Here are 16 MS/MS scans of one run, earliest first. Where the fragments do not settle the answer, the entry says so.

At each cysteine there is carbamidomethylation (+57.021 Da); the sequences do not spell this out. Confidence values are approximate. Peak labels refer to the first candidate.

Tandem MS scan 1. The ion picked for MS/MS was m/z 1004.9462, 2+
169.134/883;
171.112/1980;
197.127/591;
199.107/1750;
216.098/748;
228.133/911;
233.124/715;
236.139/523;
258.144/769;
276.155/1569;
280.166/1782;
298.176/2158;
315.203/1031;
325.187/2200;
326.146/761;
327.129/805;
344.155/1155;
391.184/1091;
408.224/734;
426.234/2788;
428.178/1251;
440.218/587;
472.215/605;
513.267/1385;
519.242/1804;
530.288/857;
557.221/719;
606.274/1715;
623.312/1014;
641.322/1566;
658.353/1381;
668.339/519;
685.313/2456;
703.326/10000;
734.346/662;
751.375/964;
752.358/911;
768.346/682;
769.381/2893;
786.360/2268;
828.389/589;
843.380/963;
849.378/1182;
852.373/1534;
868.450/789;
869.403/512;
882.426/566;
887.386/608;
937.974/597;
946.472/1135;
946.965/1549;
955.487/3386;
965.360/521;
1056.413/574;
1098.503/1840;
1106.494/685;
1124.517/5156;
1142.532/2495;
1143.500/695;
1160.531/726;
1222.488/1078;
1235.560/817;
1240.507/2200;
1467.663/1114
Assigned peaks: 169.134 [internal PV-CO], 171.112 [a2], 197.127 [internal PV], 199.107 [b2], 216.098 [internal QS], 228.133 [internal VQ], 258.144 [y2-H2O], 276.155 [y2], 280.166 [b3-H2O], 298.176 [b3], 325.187 [internal PVQ], 326.146 [internal QSQ-H2O], 344.155 [internal QSQ], 391.184 [y3], 408.224 [b4-H2O], 426.234 [b4], 428.178 [internal PSGAD], 472.215 [internal QSQQ], 513.267 [b5], 519.242 [y5], 557.221 [internal PSGADE], 606.274 [y6], 623.312 [b6-H2O], 641.322 [b6], 668.339 [internal PVQSQQ], 685.313 [y7-H2O], 703.326 [y7], 751.375 [b7-H2O], 752.358 [b7-NH3], 769.381 [b7], 786.360 [y8-H3PO4], 1056.413 [y10], 1142.532 [y12-H3PO4], 1222.488 [y12-H2O], 1240.507 [y12]
Possible peptides:
1. TPVQSQQPSATT[Phospho]PSGADEK, 95%
Mass error: -0.4 ppm
Precursor neutral mass: 2007.878 Da

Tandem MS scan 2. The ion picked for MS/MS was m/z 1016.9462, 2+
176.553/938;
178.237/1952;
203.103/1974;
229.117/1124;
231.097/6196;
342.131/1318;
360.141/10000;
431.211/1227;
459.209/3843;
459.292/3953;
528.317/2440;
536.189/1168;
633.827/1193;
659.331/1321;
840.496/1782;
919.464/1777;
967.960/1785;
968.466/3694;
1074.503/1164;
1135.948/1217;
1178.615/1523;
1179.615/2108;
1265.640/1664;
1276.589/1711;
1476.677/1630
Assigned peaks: 203.103 [a2], 229.117 [internal EV], 231.097 [b2], 342.131 [b3-H2O], 360.141 [b3], 431.211 [a4], 459.209 [b4], 459.292 [y4], 528.317 [y5-H3PO4], 659.331 [b6], 840.496 [y8-H3PO4], 967.960 [prec-H3PO4++], 968.466 [prec-H3PO4++ iso1], 1276.589 [y12-H3PO4]
Possible peptides:
1. TEEVLSPDGS[Phospho]PSKS[Phospho]PSKK, 85%
Mass error: -1.2 ppm
Precursor neutral mass: 2031.878 Da

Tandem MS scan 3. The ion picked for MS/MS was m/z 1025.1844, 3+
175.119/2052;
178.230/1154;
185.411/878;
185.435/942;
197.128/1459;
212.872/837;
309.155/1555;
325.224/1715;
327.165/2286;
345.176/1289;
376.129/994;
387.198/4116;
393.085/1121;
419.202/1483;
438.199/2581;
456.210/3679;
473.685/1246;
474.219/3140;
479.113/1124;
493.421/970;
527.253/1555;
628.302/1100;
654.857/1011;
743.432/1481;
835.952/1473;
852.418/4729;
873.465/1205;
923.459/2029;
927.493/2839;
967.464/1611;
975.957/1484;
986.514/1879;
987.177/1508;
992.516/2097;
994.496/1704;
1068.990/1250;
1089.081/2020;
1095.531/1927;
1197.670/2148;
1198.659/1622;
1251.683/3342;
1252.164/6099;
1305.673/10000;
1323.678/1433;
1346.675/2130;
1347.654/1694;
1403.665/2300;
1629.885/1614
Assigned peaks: 175.119 [y1], 197.128 [internal PV], 325.224 [internal PVK], 327.165 [b3-H2O], 345.176 [b3], 387.198 [y3], 419.202 [internal PSPH], 456.210 [b4-H2O], 474.219 [b4], 527.253 [y5-H3PO4], 835.952 [b15++], 852.418 [y8-H3PO4], 923.459 [y9-H3PO4], 992.516 [prec-H3PO4+++], 994.496 [y10-H3PO4], 1095.531 [b10-NH3], 1251.683 [b24-H2O++], 1252.164 [b24-NH3++], 1305.673 [y13-H3PO4], 1346.675 [b12], 1403.665 [y13], 1629.885 [y16-H3PO4]
Possible peptides:
1. ESKEPTQKPSPHPVKPLTAAPVEAS[Phospho]PDR, 90%
Mass error: +1.1 ppm
Precursor neutral mass: 3072.531 Da

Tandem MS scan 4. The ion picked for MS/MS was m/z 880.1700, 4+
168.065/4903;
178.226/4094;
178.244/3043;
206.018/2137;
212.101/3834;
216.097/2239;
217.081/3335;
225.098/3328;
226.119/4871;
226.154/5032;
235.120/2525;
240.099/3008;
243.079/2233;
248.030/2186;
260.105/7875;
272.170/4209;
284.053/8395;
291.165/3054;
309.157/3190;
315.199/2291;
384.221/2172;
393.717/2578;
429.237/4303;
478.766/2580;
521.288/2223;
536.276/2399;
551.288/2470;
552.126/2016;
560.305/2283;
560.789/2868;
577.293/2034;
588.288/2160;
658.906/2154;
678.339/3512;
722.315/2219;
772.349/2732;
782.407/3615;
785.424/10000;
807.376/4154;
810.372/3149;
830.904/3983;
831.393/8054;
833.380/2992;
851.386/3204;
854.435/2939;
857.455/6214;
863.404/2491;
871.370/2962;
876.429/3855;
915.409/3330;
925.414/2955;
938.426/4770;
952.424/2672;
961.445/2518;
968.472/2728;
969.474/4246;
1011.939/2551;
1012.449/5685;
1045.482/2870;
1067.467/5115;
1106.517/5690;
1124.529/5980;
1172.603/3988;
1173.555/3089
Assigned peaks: 226.154 [b2], 393.717 [b8++], 429.237 [b9++], 478.766 [b10++], 521.288 [b5], 536.276 [b11++], 785.424 [y7], 854.435 [y8-H3PO4], 857.455 [b9], 952.424 [y8], 968.472 [y19-H3PO4++], 969.474 [y9-H3PO4], 1067.467 [y9], 1106.517 [y10-H3PO4], 1124.529 [y22-H3PO4++], 1172.603 [b12]
Possible peptides:
1. KPHSAPPAAVDTPNTGQGSSQTALHDS[Phospho]PSNQIAR, 90%
Mass error: +3.6 ppm
Precursor neutral mass: 3516.651 Da

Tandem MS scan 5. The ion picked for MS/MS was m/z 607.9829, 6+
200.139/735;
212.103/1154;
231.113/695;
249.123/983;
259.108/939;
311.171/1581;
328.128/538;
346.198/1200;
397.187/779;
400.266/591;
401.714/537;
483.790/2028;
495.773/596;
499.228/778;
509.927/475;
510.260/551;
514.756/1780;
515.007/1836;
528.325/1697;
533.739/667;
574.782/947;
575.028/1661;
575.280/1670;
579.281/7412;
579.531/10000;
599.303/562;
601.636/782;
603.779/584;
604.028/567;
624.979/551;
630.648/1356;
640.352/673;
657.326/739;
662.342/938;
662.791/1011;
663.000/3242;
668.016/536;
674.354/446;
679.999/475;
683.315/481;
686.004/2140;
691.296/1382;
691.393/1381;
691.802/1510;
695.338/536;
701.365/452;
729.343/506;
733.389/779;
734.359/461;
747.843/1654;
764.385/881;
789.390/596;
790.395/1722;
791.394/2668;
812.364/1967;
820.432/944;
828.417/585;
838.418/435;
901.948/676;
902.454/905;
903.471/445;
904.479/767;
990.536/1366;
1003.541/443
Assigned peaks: 200.139 [b2], 483.790 [y8++], 640.352 [y11++], 668.016 [y17+++], 733.389 [y19+++]
Possible peptides:
1. AKPLDVKS[Phospho]PEAQTPVQEEAKHPTDIRPPEQVK, 45%
2. AKPLDVKSPEAQT[Phospho]PVQEEAKHPTDIRPPEQVK, 15%
Precursor neutral mass: 3641.854 Da

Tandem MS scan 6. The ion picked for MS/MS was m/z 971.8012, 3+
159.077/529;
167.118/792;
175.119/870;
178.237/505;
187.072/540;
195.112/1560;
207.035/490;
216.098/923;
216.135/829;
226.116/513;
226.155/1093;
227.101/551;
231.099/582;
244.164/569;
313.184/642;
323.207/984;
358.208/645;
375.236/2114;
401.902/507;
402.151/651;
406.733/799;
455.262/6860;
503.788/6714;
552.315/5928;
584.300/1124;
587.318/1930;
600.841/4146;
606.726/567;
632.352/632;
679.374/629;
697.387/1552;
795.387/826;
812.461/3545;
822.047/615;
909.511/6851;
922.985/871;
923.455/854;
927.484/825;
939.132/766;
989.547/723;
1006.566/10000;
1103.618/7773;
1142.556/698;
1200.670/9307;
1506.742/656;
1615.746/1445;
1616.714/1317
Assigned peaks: 159.077 [internal SA], 167.118 [internal PP-CO], 175.119 [y1], 187.072 [internal AD], 195.112 [internal PP], 216.098 [internal SQ], 216.135 [b2], 226.155 [internal PK], 227.101 [internal EP], 231.099 [internal TE], 323.207 [internal PPK], 358.208 [y6++], 375.236 [y3], 406.733 [y7++], 455.262 [y8++], 503.788 [y9++], 552.315 [y10++], 584.300 [b6-H3PO4], 587.318 [y5], 600.841 [y11++], 697.387 [b7-H3PO4], 812.461 [y7], 909.511 [y8], 927.484 [b9-H3PO4], 939.132 [prec-H3PO4+++], 989.547 [y9-NH3], 1006.566 [y9], 1103.618 [y10], 1142.556 [b11-H3PO4], 1200.670 [y11], 1615.746 [b16-H3PO4]
Possible peptides:
1. SKGS[Phospho]LEITESQSADAEPPPPPKPDLSR, 75%
2. S[Phospho]KGSLEITESQSADAEPPPPPKPDLSR, 20%
Precursor neutral mass: 2912.382 Da

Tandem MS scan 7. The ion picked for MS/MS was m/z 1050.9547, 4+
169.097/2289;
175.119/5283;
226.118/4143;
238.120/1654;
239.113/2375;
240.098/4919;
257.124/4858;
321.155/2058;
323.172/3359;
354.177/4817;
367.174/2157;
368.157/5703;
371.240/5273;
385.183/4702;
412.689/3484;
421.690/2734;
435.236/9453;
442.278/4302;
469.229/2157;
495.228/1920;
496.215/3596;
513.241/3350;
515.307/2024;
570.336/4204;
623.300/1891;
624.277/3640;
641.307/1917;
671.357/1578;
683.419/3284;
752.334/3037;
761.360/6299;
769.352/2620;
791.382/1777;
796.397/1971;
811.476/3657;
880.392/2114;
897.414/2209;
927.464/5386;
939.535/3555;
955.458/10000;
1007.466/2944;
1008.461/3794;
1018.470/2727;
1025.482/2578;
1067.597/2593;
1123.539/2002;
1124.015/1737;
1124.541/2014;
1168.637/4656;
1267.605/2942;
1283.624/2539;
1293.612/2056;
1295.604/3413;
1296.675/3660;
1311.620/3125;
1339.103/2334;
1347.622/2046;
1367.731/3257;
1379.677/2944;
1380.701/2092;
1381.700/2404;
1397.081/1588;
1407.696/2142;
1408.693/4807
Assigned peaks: 175.119 [y1], 412.689 [b8-H2O++], 421.690 [b8++], 469.229 [b9-H2O++], 515.307 [y4], 671.357 [y6-H3PO4], 927.464 [a9], 955.458 [b9], 1123.539 [b11], 1124.541 [b11 iso1], 1283.624 [a13], 1293.612 [b13-H2O], 1311.620 [b13], 1397.081 [y25++], 1408.693 [b14]
Possible peptides:
1. SRGEHSSTLPASTPSYTSGTS[Phospho]PTSLSSLEEDSDSS[Phospho]PSRR, 15%
2. SRGEHSSTLPASTPS[Phospho]YTSGTSPTSLSSLEEDSDSS[Phospho]PSRR, 5%
3. SRGEHSSTLPASTPSYTS[Phospho]GTSPTSLSSLEEDSDSS[Phospho]PSRR, 5%
Precursor neutral mass: 4199.790 Da

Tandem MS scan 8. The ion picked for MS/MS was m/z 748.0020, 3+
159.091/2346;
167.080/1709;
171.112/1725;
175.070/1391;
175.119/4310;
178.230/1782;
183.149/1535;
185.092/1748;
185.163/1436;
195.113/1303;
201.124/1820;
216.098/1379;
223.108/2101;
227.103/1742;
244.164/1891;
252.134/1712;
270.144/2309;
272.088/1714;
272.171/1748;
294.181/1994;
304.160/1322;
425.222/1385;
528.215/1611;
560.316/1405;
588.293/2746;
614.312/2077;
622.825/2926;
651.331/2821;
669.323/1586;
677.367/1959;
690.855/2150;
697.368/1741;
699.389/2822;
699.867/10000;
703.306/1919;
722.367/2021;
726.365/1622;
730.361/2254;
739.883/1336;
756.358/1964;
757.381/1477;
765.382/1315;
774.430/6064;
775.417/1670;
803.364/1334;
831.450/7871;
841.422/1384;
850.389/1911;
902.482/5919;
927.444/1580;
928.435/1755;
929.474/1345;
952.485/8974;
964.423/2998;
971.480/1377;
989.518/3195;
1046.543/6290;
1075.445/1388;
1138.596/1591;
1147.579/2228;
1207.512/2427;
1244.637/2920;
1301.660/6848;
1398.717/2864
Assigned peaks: 175.070 [b2], 175.119 [y1], 270.144 [b3-H2O], 304.160 [y2], 651.331 [y5-H2O], 669.323 [y5], 756.358 [y6], 952.485 [y8], 1138.596 [y10]
Possible peptides:
1. SSIVS[Phospho]NSSFDSVPVSLHDER, 45%
2. SSIVSNSS[Phospho]FDSVPVSLHDER, 20%
3. SSIVSNS[Phospho]SFDSVPVSLHDER, 15%
4. SSIVSNSSFDS[Phospho]VPVSLHDER, 5%
Precursor neutral mass: 2240.984 Da

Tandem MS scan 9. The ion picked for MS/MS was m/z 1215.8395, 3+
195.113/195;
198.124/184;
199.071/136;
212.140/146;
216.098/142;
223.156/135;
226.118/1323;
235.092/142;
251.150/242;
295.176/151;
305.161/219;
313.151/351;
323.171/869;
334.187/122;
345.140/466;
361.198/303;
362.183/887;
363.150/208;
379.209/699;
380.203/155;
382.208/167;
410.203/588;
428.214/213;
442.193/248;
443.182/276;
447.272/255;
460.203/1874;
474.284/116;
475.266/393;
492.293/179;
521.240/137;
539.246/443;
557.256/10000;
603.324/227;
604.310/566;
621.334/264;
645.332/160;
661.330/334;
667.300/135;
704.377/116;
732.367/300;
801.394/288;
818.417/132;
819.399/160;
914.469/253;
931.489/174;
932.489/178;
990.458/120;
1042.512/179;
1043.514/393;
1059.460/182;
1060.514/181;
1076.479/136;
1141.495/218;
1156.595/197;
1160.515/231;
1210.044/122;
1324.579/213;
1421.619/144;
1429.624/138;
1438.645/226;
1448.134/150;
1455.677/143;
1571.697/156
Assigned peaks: 195.113 [internal PP], 198.124 [internal QP-CO], 216.098 [internal QS], 223.156 [internal LH-CO], 226.118 [internal QP], 235.092 [y2], 251.150 [internal LH], 313.151 [internal PQS], 323.171 [internal QPP], 345.140 [y3-H2O], 361.198 [b3-H2O], 362.183 [b3-NH3], 363.150 [y3], 379.209 [b3], 410.203 [internal PPQS], 442.193 [y4-H2O], 443.182 [y4-NH3], 460.203 [y4], 474.284 [b4-H2O], 475.266 [b4-NH3], 492.293 [b4], 539.246 [y5-H2O], 557.256 [y5], 603.324 [b5-H2O], 604.310 [b5-NH3], 621.334 [b5], 661.330 [b6-NH3], 667.300 [y6-H2O], 732.367 [b7-NH3], 818.417 [b8-H3PO4], 1141.495 [b10-NH3]
Possible peptides:
1. QLHIEGAS[Phospho]LELSDDDTESKTS[Phospho]DVNDTQPPQSE, 10%
2. QLHIEGAS[Phospho]LELSDDDTES[Phospho]KTSDVNDTQPPQSE, 10%
3. QLHIEGASLELS[Phospho]DDDTESKTS[Phospho]DVNDTQPPQSE, 10%
4. QLHIEGASLELSDDDTES[Phospho]KTS[Phospho]DVNDTQPPQSE, 10%
Precursor neutral mass: 3644.497 Da

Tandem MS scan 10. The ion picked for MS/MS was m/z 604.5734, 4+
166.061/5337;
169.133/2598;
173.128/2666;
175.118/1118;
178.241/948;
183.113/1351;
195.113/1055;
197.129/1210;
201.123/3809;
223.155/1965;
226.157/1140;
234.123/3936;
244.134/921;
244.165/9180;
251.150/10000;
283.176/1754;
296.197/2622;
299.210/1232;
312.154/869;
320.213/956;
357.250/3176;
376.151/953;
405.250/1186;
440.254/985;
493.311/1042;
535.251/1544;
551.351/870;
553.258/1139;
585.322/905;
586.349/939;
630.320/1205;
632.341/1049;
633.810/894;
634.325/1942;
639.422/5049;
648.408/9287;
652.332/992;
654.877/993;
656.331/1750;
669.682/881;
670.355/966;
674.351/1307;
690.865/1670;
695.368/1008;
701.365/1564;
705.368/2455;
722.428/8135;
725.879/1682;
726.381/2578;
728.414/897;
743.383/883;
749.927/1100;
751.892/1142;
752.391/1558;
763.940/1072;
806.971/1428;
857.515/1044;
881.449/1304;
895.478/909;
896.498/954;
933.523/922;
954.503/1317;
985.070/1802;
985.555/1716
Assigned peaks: 173.128 [a2], 183.113 [b2-H2O], 201.123 [b2], 226.157 [y2-H2O], 244.165 [y2], 296.197 [b3-H2O], 357.250 [y3], 405.250 [internal IPPP], 551.351 [y5], 553.258 [internal PPPSSS], 633.810 [y11++], 648.408 [y6], 701.365 [y20+++], 725.879 [y13++], 726.381 [y13++ iso1], 954.503 [y18++]
Possible peptides:
1. VTIPPPSSSVAISNHVT[Phospho]PPPIPK, 70%
2. VTIPPPSSSVAIS[Phospho]NHVTPPPIPK, 20%
Precursor neutral mass: 2414.264 Da

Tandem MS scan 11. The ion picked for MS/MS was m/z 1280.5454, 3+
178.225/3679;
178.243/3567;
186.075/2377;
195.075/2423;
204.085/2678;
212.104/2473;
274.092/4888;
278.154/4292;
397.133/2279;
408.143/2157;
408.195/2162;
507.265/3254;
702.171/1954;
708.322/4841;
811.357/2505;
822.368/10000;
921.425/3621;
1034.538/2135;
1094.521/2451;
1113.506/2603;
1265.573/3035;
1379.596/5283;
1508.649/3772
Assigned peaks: 212.104 [b2-H2O], 278.154 [y2], 408.143 [internal EDY], 708.322 [y6], 822.368 [y7], 921.425 [y8], 1034.538 [y9], 1379.596 [y12], 1508.649 [y13]
Possible peptides:
1. QTSDSS[Phospho]VGVNHVSSTTSLGEDYEDDDLVNSDEVMK, 10%
2. QTSDS[Phospho]SVGVNHVSSTTSLGEDYEDDDLVNSDEVMK, 10%
3. QTSDSSVGVNHVSSTTS[Phospho]LGEDYEDDDLVNSDEVMK, 10%
4. QTSDSSVGVNHVS[Phospho]STTSLGEDYEDDDLVNSDEVMK, 5%
Precursor neutral mass: 3838.614 Da

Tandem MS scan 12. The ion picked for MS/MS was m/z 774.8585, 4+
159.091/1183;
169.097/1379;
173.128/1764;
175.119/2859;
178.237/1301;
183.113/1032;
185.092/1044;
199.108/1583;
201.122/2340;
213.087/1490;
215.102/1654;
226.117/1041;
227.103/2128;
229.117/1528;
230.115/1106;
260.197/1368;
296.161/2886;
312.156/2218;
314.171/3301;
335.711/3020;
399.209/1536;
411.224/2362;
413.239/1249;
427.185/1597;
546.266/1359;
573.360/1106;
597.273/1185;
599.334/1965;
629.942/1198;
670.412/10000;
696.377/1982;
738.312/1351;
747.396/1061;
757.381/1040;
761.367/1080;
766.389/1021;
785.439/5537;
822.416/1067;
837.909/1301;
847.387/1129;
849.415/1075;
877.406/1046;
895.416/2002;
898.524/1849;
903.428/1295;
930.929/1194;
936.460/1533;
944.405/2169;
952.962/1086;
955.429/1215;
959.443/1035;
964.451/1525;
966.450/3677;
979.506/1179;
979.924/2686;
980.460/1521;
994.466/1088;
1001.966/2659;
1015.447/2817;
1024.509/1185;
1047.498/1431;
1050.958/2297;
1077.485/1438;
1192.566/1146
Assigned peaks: 260.197 [y2], 312.156 [internal PDV], 314.171 [internal DVV], 335.711 [y6++], 411.224 [internal PDVV], 427.185 [internal DPDV], 573.360 [y5], 599.334 [b5], 670.412 [y6], 785.439 [y7], 898.524 [y8], 944.405 [b16-H3PO4++], 952.962 [y18-NH3++], 979.924 [b17-H3PO4++], 1015.447 [b18-H3PO4++], 1050.958 [b19-H3PO4++], 1077.485 [b9-H3PO4]
Possible peptides:
1. IKEEVLS[Phospho]ES[Phospho]ETEAHQDAAALDPDVVIK, 65%
2. IKEEVLS[Phospho]ESET[Phospho]EAHQDAAALDPDVVIK, 15%
3. IKEEVLSES[Phospho]ET[Phospho]EAHQDAAALDPDVVIK, 5%
Precursor neutral mass: 3095.405 Da

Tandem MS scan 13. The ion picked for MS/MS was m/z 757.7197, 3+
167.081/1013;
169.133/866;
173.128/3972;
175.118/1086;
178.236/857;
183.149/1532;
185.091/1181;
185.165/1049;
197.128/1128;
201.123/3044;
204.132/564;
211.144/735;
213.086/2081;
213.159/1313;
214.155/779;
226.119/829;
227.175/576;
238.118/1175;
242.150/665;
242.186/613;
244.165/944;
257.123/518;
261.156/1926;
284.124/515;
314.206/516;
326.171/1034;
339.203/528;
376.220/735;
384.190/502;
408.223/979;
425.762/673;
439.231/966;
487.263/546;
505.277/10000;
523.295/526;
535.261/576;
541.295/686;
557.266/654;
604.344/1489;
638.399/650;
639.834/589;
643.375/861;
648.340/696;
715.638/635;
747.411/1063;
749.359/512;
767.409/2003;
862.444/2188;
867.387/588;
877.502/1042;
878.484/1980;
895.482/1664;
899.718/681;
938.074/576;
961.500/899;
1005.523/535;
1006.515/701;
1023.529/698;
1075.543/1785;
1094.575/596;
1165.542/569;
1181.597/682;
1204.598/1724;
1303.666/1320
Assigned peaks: 204.132 [y2], 214.155 [a2], 242.150 [b2], 261.156 [y3], 384.190 [internal PSAQ], 408.223 [y4], 505.277 [y5], 604.344 [y6], 639.834 [y12++], 767.409 [y7], 895.482 [y8], 1006.515 [y9-NH3], 1023.529 [y9], 1094.575 [y10], 1181.597 [y11]
Possible peptides:
1. QLLKTES[Phospho]LPSAQQYVPFGGK, 80%
2. QLLKT[Phospho]ESLPSAQQYVPFGGK, 15%
Precursor neutral mass: 2270.137 Da

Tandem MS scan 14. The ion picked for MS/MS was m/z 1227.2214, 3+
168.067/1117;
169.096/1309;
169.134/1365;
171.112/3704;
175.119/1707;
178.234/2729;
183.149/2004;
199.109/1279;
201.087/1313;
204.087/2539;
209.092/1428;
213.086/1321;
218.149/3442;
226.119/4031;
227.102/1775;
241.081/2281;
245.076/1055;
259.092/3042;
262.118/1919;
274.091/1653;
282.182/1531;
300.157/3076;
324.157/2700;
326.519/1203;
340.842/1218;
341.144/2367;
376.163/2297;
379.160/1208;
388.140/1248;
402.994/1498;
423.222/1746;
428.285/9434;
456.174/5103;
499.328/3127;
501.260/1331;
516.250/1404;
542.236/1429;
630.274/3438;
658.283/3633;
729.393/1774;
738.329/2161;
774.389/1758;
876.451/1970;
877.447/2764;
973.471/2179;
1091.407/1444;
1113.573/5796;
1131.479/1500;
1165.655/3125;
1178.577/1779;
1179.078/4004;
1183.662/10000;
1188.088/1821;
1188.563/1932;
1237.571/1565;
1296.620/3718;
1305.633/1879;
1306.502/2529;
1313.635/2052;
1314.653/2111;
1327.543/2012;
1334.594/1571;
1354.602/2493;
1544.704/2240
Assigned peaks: 171.112 [b2], 218.149 [y2], 282.182 [internal APL], 300.157 [b3], 376.163 [internal FNN], 428.285 [y4], 658.283 [b6-NH3], 1113.573 [y11], 1313.635 [y13-H3PO4], 1354.602 [y25-NH3++]
Possible peptides:
1. VAEFNNVT[Phospho]PLSEEEVTSVKDMS[Phospho]PSAETEAPLAK, 35%
2. VAEFNNVTPLSEEEVTS[Phospho]VKDMS[Phospho]PSAETEAPLAK, 25%
3. VAEFNNVTPLS[Phospho]EEEVTSVKDMS[Phospho]PSAETEAPLAK, 10%
4. VAEFNNVTPLSEEEVT[Phospho]SVKDMS[Phospho]PSAETEAPLAK, 10%
Precursor neutral mass: 3678.642 Da

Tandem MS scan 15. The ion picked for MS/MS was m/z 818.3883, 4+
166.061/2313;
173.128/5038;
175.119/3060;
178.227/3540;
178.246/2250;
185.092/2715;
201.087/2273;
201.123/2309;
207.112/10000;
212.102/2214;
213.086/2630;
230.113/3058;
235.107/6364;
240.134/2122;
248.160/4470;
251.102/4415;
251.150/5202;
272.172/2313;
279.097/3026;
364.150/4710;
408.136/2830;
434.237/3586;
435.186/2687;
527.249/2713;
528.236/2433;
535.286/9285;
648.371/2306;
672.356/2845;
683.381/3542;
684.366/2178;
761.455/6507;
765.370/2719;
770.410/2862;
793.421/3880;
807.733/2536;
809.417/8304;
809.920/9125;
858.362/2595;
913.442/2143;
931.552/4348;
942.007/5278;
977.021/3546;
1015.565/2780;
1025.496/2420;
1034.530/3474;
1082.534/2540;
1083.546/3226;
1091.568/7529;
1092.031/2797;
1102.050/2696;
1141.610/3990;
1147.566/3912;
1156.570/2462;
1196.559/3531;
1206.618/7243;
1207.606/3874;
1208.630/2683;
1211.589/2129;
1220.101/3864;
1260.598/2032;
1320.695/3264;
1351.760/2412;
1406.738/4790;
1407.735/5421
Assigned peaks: 175.119 [y1], 207.112 [a2], 235.107 [b2], 364.150 [b3], 435.186 [b4], 672.356 [y12++], 793.421 [y14++], 942.007 [y17++], 1015.565 [y9], 1220.101 [y22-H3PO4++]
Possible peptides:
1. AYEAVSIEQDDS[Phospho]PSLELGRDHSFIATIAR, 85%
Mass error: -0.0 ppm
Precursor neutral mass: 3269.524 Da
Likely co-fragmented peptide: QTSLDCGILITWTK (2+, m/z 818.42): 230.113 [b2], 248.160 [y2], 434.237 [y3], 535.286 [y4], 648.371 [y5], 761.455 [y6], 931.552 [y8], 1206.618 [y10], 1406.738 [y12]

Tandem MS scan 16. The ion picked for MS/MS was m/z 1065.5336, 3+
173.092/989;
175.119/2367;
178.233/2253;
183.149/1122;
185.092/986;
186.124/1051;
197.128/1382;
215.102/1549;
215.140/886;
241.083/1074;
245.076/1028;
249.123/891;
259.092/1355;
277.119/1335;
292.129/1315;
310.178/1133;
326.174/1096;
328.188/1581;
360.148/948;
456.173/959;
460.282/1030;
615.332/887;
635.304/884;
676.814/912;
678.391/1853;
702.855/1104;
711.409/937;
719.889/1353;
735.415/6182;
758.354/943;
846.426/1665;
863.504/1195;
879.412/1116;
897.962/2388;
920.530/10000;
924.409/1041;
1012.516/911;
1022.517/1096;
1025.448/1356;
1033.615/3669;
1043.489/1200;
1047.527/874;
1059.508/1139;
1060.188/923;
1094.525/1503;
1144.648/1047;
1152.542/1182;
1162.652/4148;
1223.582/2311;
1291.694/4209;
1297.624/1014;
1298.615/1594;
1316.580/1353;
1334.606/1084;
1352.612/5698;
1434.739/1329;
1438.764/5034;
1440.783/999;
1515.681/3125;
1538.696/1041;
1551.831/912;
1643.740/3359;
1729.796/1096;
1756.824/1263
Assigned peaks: 175.119 [y1], 186.124 [internal GK], 197.128 [internal TI-H2O], 215.102 [b2], 215.140 [internal TI], 241.083 [internal EE-H2O], 249.123 [internal FT], 259.092 [internal EE], 277.119 [internal FE], 292.129 [internal YQ], 310.178 [b3-H2O], 328.188 [b3], 460.282 [y4], 676.814 [b11++], 678.391 [y6], 719.889 [y13++], 735.415 [y7], 758.354 [b12++], 846.426 [b7], 863.504 [y8], 920.530 [y9], 1033.615 [y10], 1059.508 [prec-H2O+++], 1094.525 [b9], 1144.648 [y11-H2O], 1162.652 [y11], 1223.582 [b10], 1291.694 [y12], 1334.606 [b11-H2O], 1352.612 [b11], 1438.764 [y13], 1515.681 [b12], 1551.831 [y14], 1643.740 [b13], 1756.824 [b14]
Possible peptides:
1. [Acetyl]-ATITCTRFTEEYQLFEELGKGAFSVVR, 99%
Mass error: +1.1 ppm
Precursor neutral mass: 3193.579 Da

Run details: The origin of the sample is Mus musculus. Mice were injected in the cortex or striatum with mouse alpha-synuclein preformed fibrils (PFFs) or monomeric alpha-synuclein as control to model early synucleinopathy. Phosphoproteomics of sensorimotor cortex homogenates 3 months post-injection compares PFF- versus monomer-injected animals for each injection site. Recorded for this sample: strain: C57; material: sensorimotor cortex homogenate; treatment: alpha-synuclein preformed fibrils; time: 3 months post-injection; extract: phosphopeptide enrichment (PolyMAC). The proteins were cleaved with trypsin. Fragmentation was carried out by HCD, with Orbitrap Fusion Lumos as the instrument.